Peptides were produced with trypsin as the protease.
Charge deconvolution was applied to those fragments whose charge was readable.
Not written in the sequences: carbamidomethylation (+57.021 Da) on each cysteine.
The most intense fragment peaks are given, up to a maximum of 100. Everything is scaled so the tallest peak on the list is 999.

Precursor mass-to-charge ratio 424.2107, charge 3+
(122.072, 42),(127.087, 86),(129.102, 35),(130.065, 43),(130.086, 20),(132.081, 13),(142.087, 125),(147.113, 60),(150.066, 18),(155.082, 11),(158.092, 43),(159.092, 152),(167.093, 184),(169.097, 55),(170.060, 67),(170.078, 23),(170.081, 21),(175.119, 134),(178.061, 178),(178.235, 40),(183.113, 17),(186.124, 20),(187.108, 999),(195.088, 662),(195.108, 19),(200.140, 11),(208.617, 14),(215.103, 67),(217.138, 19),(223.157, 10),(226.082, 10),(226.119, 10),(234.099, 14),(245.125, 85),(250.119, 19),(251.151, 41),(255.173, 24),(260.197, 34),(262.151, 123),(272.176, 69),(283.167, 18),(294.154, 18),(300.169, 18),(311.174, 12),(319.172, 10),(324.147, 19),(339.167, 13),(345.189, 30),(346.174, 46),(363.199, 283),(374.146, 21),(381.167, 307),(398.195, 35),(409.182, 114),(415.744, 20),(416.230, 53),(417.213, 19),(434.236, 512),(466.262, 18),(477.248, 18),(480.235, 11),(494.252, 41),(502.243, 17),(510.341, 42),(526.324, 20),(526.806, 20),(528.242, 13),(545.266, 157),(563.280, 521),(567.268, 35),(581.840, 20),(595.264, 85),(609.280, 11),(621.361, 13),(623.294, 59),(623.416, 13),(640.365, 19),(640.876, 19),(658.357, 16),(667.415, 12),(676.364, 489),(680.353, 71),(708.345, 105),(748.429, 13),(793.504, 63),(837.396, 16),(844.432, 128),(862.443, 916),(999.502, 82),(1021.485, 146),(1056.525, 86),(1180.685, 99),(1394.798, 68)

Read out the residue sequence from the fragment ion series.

For precursor m/z 424.2107 and charge 3+: neutral mass 1269.610 Da.

y ladder (C-terminus first), start = water + proton (19.018):
y1 175.119: +156.101 = R
y2 262.151: +87.032 = S
y3 363.199: +101.048 = T
y4 434.236: +71.037 = A
y5 563.280: +129.044 = E
y6 676.364: +113.084 = L/I
y7 862.443: +186.079 = W
y8 999.502: +137.059 = H
y9 1056.525: +57.023 = G
From the final y ion to the whole peptide (MH+): 214.09 = a gap that may be D + V (this step gives no order)

With a proton (1.007) as the starting point, the b ladder from the N-terminus reads:
b2 215.103: +214.096 = a gap that may be D + V (this step gives no order)
b4 409.182: +194.079 = a gap that may be G + H (this step gives no order)
b5 595.264: +186.082 = W
b6 708.345: +113.081 = L/I
b7 837.396: +129.051 = E

Together the steps give {214.096}GHWLEATSR, with each open stretch written as its mass. I and L are not distinguished.

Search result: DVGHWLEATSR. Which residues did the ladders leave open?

The gap of 214.096 is DV, calculated 214.095.
The peptide's calculated mass is 1269.610 Da.

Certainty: very strong
Matched peaks: y(1)-17 (158.092) | Imm-W (159.092) | internal GH-28 (167.093) | y(1) (175.119) | a(2) (187.108) | internal GH (195.088) | y(4)-18^2+ (208.617) | b(2) (215.103) | y(2)-17 (245.125) | y(2) (262.151) | internal WL-28 (272.176) | internal VGH (294.154) | internal WL (300.169) | internal HW (324.147) | y(3)-18 (345.189) | y(3)-17 (346.174) | y(3) (363.199) | internal GHW (381.167) | b(4) (409.182) | y(4)-18 (416.230) | y(4)-17 (417.213) | y(4) (434.236) | internal VGHW (480.235) | internal GHWL (494.252) | y(5)-18 (545.266) | y(5) (563.280) | a(5) (567.268) | b(5) (595.264) | y(6)-18 (658.357) | y(6) (676.364) | a(6) (680.353) | b(6) (708.345) | b(7) (837.396) | y(7)-18 (844.432) | y(7) (862.443) | y(8) (999.502) | y(9) (1056.525)